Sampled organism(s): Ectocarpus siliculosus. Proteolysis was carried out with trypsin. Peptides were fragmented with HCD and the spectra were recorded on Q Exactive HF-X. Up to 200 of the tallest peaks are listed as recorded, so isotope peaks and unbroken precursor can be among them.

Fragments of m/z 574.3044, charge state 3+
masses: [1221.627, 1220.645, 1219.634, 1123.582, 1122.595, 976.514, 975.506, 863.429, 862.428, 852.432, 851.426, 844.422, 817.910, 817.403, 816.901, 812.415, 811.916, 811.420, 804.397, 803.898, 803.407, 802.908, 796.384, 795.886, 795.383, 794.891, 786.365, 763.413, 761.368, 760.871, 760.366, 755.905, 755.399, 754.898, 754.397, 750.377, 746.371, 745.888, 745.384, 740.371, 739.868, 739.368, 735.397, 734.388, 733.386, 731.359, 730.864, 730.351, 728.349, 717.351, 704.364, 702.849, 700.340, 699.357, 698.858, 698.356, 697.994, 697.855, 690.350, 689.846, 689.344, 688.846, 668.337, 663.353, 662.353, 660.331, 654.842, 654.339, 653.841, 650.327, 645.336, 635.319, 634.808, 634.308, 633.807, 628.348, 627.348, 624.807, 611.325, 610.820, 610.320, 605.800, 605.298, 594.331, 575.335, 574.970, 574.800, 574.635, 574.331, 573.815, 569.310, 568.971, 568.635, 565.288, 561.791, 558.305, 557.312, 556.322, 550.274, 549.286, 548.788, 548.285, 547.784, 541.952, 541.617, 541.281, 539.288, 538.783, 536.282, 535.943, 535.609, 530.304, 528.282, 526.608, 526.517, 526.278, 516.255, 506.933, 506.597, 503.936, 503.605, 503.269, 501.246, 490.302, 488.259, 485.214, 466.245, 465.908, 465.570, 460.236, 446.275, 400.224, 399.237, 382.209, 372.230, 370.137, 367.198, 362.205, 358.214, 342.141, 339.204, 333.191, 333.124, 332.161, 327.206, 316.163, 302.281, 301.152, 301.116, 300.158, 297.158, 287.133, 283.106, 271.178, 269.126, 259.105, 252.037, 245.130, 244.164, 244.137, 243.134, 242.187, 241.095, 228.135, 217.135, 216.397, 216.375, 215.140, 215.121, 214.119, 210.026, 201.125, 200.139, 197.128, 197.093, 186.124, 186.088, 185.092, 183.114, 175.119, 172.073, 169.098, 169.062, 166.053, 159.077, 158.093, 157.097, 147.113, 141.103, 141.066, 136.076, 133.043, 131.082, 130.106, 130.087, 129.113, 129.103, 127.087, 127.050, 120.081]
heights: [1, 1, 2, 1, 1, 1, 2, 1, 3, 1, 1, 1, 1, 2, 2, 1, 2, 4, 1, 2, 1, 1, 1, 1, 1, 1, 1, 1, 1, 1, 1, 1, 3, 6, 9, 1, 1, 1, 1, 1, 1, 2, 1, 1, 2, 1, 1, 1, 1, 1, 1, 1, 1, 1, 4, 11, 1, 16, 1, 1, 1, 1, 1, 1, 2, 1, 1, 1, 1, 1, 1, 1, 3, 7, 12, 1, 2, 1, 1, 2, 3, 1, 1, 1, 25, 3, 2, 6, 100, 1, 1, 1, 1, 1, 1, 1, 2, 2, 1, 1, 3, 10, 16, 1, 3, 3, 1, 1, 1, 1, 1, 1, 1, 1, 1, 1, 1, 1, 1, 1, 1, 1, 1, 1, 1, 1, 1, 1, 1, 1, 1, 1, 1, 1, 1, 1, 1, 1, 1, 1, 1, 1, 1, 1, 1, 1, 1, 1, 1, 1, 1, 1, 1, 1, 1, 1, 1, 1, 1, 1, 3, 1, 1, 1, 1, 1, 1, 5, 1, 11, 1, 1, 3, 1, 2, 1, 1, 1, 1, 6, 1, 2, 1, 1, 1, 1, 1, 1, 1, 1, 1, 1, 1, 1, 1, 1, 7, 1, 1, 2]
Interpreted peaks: 120.081 [F immonium] | 129.113 [R immonium] | 131.082 [int SA-CO] | 141.066 [int SA-H2O] | 158.093 [y1-NH3] | 159.077 [int SA] | 175.119 [y1] | 183.114 [int LS-H2O] | 186.124 [a2] | 197.093 [b2-NH3] | 200.139 [int NI-CO] | 201.125 [int LS] | 214.119 [b2] | 215.121 [b2 isotope] | 228.135 [int NI] | 242.187 [int IK] | 301.152 [int KGD] | 316.163 [y3-NH3] | 327.206 [b3] | 333.191 [y3] | 446.275 [y4] | 465.570 [y12+++] | 465.908 [y12+++ isotope] | 466.245 [y12+++ 2nd isotope] | 503.269 [y13+++] | 503.605 [y13+++ isotope] | 503.936 [y13+++ 2nd isotope] | 538.783 [y9-H2O++] | 539.288 [y9-H2O++ isotope] | 541.281 [y14+++] | 541.617 [y14+++ isotope] | 541.952 [y14+++ 2nd isotope] | 547.784 [y9++] | 548.285 [y9++ isotope] | 548.788 [y9++ 2nd isotope] | 549.286 [y9++ 3rd isotope] | 565.288 [b10-NH3++] | 568.635 [prec-NH3+++] | 568.971 [prec-NH3+++ isotope] | 569.310 [prec-NH3+++ 2nd isotope] | 605.298 [y10++] | 605.800 [y10++ isotope] | 610.320 [b6-NH3] | 611.325 [b6-NH3 isotope] | 624.807 [y11-H2O++] | 627.348 [b6] | 628.348 [b6 isotope] | 633.807 [y11++] | 634.308 [y11++ isotope] | 634.808 [y11++ 2nd isotope] | 688.846 [y12-H2O++] | 689.344 [y12-NH3++] | 689.846 [y12-NH3++ isotope] | 690.350 [y12-NH3++ 2nd isotope] | 697.855 [y12++] | 698.356 [y12++ isotope] | 698.858 [y12++ 2nd isotope] | 699.357 [y12++ 3rd isotope] | 704.364 [y6] | 754.397 [y13++] | 754.898 [y13++ isotope] | 755.399 [y13++ 2nd isotope] | 755.905 [y13++ 3rd isotope] | 802.908 [y14-NH3++] | 803.407 [y14-NH3++ isotope] | 811.420 [y14++] | 811.916 [y14++ isotope] | 812.415 [y14++ 2nd isotope] | 851.426 [y7] | 852.432 [y7 isotope]
Suggested sequence: VNIKGDSRFEELSAR
How sure: 0.99
Calculated monoisotopic mass: 1719.8904 Da; Mass error: +0.6 ppm; Explained intensity: 42%; Backbone bonds with an ion: 11 of 14; Protein match: Uncharacterized protein (Esi_0417_0002, D7G0Q4); Location: 230-244; Protein's organism: Ectocarpus siliculosus; Measured neutral mass: 1719.891 Da; Stretches of unproven order: S7-R8, S13-A14
Probable co-eluting peptide: IEGNSPFLEAGDKGSAK/3 at m/z 573.96, with 147.113 [y1] | 243.134 [b2] | 300.158 [b3] | 362.205 [y4] | 490.302 [y5] | 662.353 [y7] | 733.386 [y8] | 862.428 [y9] | 975.506 [y10] | 1219.634 [y12]